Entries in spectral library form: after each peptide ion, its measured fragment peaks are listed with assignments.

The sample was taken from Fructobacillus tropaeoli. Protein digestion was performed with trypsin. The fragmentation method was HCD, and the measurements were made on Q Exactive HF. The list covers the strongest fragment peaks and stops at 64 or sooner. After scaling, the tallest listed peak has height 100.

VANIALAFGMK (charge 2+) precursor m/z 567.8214
55.055	7.4
56.050	3.4
70.066	13.0
72.077	1.7
72.081	100.0 (immonium V)
72.086	3.1
74.061	7.4
75.827	1.8
84.045	3.1
84.081	5.7 (immonium K-NH3)
86.097	60.6 (immonium L/I)
87.056	11.9 (immonium N)
88.040	2.8
101.071	2.7
105.771	1.6
110.072	9.1
111.215	1.8
113.800	1.9
117.102	11.7
120.081	27.5 (immonium F)
129.102	6.7 (y1-H2O)
130.086	4.3 (y1-NH3)
132.833	1.6
136.076	4.0
143.118	18.4 (a2)
147.113	8.2 (y1)
171.113	14.7 (b2)
173.129	2.5
175.120	6.7
183.112	4.5
185.128	3.1 (int IA)
186.087	6.5 (int AN)
187.107	8.6
187.144	3.9
194.083	1.8
200.139	15.2 (int NI-CO)
203.902	1.8
210.123	1.8
211.108	4.6
213.772	1.8
213.793	20.8
228.134	16.9 (int NI)
233.162	2.0
240.170	1.7
256.165	2.5 (int ALA)
278.151	2.2 (y2)
284.126	1.9
285.156	13.6 (b3)
299.171	3.4 (int ANI)
303.749	4.3
325.186	2.7
335.175	4.7 (y3)
370.248	2.2
412.261	1.7
482.243	6.7 (y4)
534.235	4.4
553.282	5.4 (y5)
620.263	5.2
647.312	3.2
648.323	2.7
666.360	5.3 (y6)
737.403	8.6 (y7)
738.392	2.3
941.208	2.0
Match probability: 99%

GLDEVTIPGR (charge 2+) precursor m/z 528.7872
55.055	5.4
56.050	20.8
70.066	14.1 (immonium P)
72.081	91.3 (immonium V)
74.061	50.7 (immonium T)
84.045	12.0 (immonium E-H2O)
84.081	15.3
86.097	85.3 (immonium L/I)
88.040	5.5 (immonium D)
101.071	9.6
102.055	9.6 (immonium E)
110.071	5.3
112.076	5.2
120.081	14.4
129.103	20.6
130.086	53.3
136.075	11.9
143.118	100.0 (a2)
147.112	13.2
157.097	23.0
159.076	7.2
169.133	16.4
171.112	43.9 (b2)
173.128	19.5 (int VT-CO)
175.106	47.4
183.112	5.0 (int VT-H2O)
185.092	37.3
201.123	28.7 (int VT)
203.102	40.2
212.139	7.4
213.086	8.4
217.081	10.7 (int DE-CO)
229.117	5.1 (int LD)
231.097	8.7
233.131	32.2
240.134	6.5
245.076	47.1 (int DE)
249.123	8.9
258.144	7.2 (a3)
261.125	8.3
284.160	16.0
286.139	34.3 (b3)
303.729	17.9
312.165	21.6 (y3-NH3)
329.193	73.7 (y3)
333.175	11.4
343.233	4.8
344.142	7.7 (int DEV)
360.154	8.2
378.165	11.6
387.185	8.7 (a4)
401.204	7.8
415.180	9.3 (b4)
432.242	5.9
442.275	21.5 (y4)
502.249	5.4
543.324	79.5 (y5)
548.269	11.0
632.358	4.9
642.394	28.8 (y6)
649.320	17.5
714.074	6.2
748.383	7.8
771.433	6.7 (y7)
Match probability: 99%

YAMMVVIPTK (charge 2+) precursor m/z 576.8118
55.055	3.5
56.050	10.7
61.011	2.6
69.070	3.4
70.066	16.7 (immonium P)
72.081	26.7 (immonium V)
74.060	3.8 (immonium T)
84.045	7.2
84.081	11.0 (immonium K-NH3)
86.097	100.0 (immonium L/I)
101.071	5.4
102.055	4.7
104.053	37.5 (immonium M)
110.072	8.8
120.081	32.1
129.102	14.3 (y1-H2O)
130.086	7.7 (y1-NH3)
136.076	89.8 (immonium Y)
143.118	14.3
147.113	18.7 (y1)
157.134	9.9
159.091	5.1
171.113	14.5
175.119	3.1
185.128	8.9
185.164	3.8
187.089	7.6
199.108	5.2 (int PT)
199.144	3.6 (int VV)
201.122	3.4
203.084	2.6 (int AM)
207.113	59.1 (a2)
228.134	2.8
231.116	5.5 (int MV)
235.109	47.3 (b2)
239.176	2.9
244.165	22.4
248.160	8.0 (y2)
249.123	4.1
256.164	2.5
258.145	2.5
263.088	9.1 (int MM)
284.197	8.1
298.211	3.2
303.745	5.9
321.125	5.9
327.202	8.2 (y3-H2O)
330.184	11.0 (int MVV)
334.125	3.1 (int AMM)
345.213	81.7 (y3)
355.234	6.5
362.157	10.2 (int MMV)
366.148	13.4 (b3)
369.247	2.6
433.190	2.8 (int AMMV)
458.297	12.5 (y4)
461.226	8.5 (int MMVV)
465.214	3.1
501.265	3.0
557.365	7.5 (y5)
614.346	2.4
656.434	10.6 (y6)
685.382	4.3
787.470	4.5 (y7)
Match probability: 99%